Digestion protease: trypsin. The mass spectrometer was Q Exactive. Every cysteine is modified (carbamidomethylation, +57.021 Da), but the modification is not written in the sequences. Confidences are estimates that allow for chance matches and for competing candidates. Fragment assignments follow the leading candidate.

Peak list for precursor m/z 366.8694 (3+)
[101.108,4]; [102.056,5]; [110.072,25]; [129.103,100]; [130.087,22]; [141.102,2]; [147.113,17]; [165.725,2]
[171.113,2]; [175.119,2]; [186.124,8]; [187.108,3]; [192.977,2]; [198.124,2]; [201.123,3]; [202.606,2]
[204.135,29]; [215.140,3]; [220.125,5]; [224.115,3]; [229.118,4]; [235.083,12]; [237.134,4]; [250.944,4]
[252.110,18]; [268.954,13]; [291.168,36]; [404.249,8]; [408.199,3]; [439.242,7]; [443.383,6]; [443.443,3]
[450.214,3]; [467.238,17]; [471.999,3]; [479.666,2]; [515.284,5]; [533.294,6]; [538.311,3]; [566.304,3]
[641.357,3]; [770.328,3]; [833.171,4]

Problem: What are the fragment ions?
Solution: 101.11 [K immonium]; 102.06 [E immonium]; 110.07 [H immonium]; 129.10 [y1-H2O]; 130.09 [y1-NH3]; 147.11 [y1]; 186.12 [y2-H2O]; 187.11 [y2-NH3]; 198.12 [b2-H2O]; 201.12 [IS internal]; 204.14 [y2]; 224.12 [NH-CO internal]; 229.12 [VE internal]; 237.13 [HV internal]; 252.11 [NH internal]; 291.17 [y3]; 404.25 [y4]; 439.24 [a4]; 450.21 [b4-NH3]; 467.24 [b4]; 515.28 [y5-H2O]; 533.29 [y5]; 538.31 [a5]; 566.30 [b5]

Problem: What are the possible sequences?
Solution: SKNHVEISGK
Assignment confidence: high

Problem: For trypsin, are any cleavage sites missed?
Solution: The peptide has 1, after K2.